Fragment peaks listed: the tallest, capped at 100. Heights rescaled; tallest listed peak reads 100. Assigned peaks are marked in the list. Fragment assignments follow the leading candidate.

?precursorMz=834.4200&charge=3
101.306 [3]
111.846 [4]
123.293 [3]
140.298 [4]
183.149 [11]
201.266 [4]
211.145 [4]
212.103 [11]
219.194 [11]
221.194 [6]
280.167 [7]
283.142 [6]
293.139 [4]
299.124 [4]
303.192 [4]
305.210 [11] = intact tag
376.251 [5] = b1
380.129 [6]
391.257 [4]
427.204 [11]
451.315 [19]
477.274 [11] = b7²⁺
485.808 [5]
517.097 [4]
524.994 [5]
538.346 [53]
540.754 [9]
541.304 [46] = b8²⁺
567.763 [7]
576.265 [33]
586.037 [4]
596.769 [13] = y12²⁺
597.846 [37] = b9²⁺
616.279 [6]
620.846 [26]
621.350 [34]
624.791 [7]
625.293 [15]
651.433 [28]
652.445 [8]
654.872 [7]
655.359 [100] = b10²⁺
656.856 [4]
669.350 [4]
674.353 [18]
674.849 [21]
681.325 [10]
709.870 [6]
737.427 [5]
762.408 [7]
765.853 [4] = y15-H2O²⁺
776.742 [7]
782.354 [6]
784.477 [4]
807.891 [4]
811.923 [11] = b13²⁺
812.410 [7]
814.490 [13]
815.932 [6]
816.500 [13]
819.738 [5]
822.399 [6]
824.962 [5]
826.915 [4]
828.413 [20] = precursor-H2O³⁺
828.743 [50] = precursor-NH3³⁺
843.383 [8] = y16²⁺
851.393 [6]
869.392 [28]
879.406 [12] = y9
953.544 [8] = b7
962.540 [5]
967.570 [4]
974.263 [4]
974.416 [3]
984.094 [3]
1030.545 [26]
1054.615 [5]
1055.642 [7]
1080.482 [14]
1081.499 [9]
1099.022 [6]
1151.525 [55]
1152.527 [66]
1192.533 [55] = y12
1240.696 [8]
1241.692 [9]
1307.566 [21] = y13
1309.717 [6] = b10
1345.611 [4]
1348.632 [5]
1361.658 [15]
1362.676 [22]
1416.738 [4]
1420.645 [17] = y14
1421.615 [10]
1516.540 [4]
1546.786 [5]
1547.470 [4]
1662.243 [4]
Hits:
1) [+304.2054]-AQGALAHQLDPTDNQGGFGSGR, probability 0.90
Calculated mass: 2500.2362 Da; Error: +0.8 ppm; Intensity explained: 34%; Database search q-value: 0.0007; Protein match: ABC transporter domain-containing protein (PTTT1_LOCUS28792, A0A8J9X4L1); Stretches of unproven order: Q2-A6, P11-D13, N14-R22

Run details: Sample organism: Phaeodactylum tricornutum. The sample: material: cells. Proteins were digested with trypsin. Mass spectrometer: LTQ Orbitrap Velos.